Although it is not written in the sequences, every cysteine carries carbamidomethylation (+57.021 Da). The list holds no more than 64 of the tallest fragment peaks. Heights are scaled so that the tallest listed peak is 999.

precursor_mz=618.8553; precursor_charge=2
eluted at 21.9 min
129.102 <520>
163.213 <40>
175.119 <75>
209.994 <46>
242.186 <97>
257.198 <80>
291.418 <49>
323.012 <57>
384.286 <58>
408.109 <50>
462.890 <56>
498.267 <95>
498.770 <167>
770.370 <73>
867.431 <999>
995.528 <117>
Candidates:
* LKKPLEESHR, probability 0.90
Molecular formula: C54H93N17O16
Precursor error: -2.1 ppm
Bond coverage: 3 of 9
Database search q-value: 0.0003
Fragment ions: {"175.12": "y1 +R", "867.43": "y7", "995.53": "y8 +K", "498.27": "y8++", "242.19": "b2 +LK", "257.20": "internal KK"}

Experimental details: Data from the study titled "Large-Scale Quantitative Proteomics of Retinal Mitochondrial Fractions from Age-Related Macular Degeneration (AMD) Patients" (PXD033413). Sample origin: Homo sapiens. Experimental condition: material: retinal pigment epithelium, organelle-enriched fraction; clinical group: early AMD (Minnesota Grading System stage 2). The digesting enzyme was trypsin. MS instrument: Orbitrap Fusion Lumos.